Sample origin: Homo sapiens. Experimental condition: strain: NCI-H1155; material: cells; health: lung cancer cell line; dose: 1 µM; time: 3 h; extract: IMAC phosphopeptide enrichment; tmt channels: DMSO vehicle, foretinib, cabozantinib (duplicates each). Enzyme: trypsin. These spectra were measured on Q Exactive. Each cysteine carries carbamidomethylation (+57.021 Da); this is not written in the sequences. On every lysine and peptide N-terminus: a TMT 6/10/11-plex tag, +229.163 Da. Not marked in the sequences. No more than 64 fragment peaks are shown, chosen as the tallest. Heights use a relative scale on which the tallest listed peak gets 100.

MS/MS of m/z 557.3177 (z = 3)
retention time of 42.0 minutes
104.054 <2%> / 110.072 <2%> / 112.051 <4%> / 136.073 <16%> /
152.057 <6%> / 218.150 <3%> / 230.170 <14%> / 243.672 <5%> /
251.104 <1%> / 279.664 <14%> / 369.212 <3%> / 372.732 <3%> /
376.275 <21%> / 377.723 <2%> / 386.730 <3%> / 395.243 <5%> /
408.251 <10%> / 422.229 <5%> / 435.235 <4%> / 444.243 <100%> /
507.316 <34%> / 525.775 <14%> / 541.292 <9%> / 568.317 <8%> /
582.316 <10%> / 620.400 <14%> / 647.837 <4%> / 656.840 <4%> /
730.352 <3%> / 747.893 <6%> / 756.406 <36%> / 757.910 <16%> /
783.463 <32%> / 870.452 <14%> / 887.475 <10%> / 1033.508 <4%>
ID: GRDLTDYLMK
Match confidence: 99%
PTMs: only the fixed ones | Molecular formula: C68[13C]8H126N16[15N]2O21S | Mass error: +2.3 ppm | Explained intensity: 73% | Cleavages seen: 6 of 9 | Measured neutral mass: 1668.931 Da | Order not fixed by the main ion series: G1-D3, L4-T5
Fragment annotation: {"104.054": "Imm-M", "136.073": "Imm-Y", "230.170": "tag ion", "279.664": "b3^2", "376.275": "y1", "377.723": "b5-H2O^2", "386.730": "b5^2", "435.235": "b6-H2O^2", "444.243": "b6^2", "507.316": "y2", "525.775": "b7^2", "541.292": "b3-NH3", "582.316": "b8^2", "620.400": "y3", "647.837": "b9^2", "783.463": "y4", "870.452": "b6-NH3", "887.475": "b6", "1033.508": "b7-NH3"}